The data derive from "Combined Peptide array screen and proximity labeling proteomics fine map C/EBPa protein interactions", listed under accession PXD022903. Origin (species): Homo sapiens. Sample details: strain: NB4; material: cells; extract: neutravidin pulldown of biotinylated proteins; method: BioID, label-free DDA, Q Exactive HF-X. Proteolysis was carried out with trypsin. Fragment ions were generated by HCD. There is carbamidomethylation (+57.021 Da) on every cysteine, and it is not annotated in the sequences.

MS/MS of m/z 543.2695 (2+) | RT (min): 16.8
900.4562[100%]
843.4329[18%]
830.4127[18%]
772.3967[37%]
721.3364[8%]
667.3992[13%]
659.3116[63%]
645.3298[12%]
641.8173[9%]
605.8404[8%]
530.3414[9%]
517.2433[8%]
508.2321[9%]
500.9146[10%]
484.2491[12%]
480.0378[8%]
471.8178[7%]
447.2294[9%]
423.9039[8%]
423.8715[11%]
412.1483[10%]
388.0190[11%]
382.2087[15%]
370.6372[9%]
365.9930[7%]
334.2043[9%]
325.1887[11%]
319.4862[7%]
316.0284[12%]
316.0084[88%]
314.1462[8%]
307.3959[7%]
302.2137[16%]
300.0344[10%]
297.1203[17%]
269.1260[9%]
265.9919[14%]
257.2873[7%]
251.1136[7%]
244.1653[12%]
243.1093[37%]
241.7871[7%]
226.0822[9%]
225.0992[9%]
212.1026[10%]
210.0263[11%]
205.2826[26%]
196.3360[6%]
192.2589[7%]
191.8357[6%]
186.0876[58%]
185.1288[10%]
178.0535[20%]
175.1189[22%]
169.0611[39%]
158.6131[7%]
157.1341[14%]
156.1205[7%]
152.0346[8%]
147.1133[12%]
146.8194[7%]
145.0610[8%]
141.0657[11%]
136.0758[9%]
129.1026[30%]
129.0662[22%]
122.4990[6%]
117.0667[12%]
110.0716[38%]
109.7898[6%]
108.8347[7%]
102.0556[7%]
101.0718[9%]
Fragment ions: Q immonium (101.0718), b2-17 (169.0611), y1 (175.1189), b2 (186.0876), b3-18 (225.0992), b3-17 (226.0822), b3 (243.1093), int(PNG) (269.1260), b4-17 (297.1203), b4 (314.1462), y4 (447.2294), y6 (659.3116), y7 (772.3967), y8 (843.4329), y9 (900.4562)
Candidate sequences:
1. GQGALDPNGTR, secure
Mods: none | Formula: C43H72N16O17 | Precursor mass error: -1.6 ppm | Explained intensity: 38% | Bonds covered: 6 of 10 | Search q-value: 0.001 | Taxon: Homo sapiens | Observed mass: 1084.524 Da | Order taken from the database: G1-Q2, D6-P7, N8-T10